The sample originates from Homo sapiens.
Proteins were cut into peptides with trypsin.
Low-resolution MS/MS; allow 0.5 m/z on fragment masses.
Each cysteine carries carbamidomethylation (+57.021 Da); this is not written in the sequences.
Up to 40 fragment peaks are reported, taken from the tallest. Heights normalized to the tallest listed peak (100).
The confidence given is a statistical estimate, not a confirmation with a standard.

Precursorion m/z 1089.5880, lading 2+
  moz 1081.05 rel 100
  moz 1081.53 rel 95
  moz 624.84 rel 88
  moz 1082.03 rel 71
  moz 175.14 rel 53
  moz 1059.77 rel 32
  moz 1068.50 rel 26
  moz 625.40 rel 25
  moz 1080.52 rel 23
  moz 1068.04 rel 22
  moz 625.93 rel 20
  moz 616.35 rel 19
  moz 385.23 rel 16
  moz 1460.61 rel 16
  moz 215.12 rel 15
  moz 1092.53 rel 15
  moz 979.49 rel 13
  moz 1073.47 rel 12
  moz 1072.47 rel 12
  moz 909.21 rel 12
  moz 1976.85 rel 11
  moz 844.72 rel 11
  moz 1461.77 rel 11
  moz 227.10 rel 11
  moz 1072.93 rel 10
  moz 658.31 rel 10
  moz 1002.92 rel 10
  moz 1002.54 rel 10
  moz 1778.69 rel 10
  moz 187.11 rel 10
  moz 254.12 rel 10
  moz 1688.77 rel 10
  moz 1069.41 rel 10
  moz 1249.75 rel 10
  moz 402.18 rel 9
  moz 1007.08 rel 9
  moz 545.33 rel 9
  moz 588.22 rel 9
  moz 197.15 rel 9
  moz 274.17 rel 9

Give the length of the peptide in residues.
Its length is 18 residues.

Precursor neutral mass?
Computed: 2177.161 Da. Method: (m/z − 1.00728) × 2.

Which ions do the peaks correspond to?
175.14 y1
274.17 y2
402.18 y3
545.33 y4
658.31 y5
979.49 y8
1092.53 y9
624.84 y10(2+)
215.12 b2
588.22 b5
1002.54 b17(2+)
385.23 y3-NH3
1460.61 y12-NH3
197.15 b2-H2O
1068.50 b9-H2O
187.11 a2
1080.52 prec-H2O(2+)
1081.53 prec-NH3(2+)
1069.41 b9-H2O isotope
1461.77 y12-NH3 isotope

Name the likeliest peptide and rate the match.
1. ITMQNLNDRLASYLE(me)KVR, 90%

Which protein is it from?
Keratin, type I cytoskeletal 13 (KRT13, P13646), residues 106 to 123.

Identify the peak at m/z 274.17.
m/z 274.17 is y2: the last 2 residues (VR), charge 1+.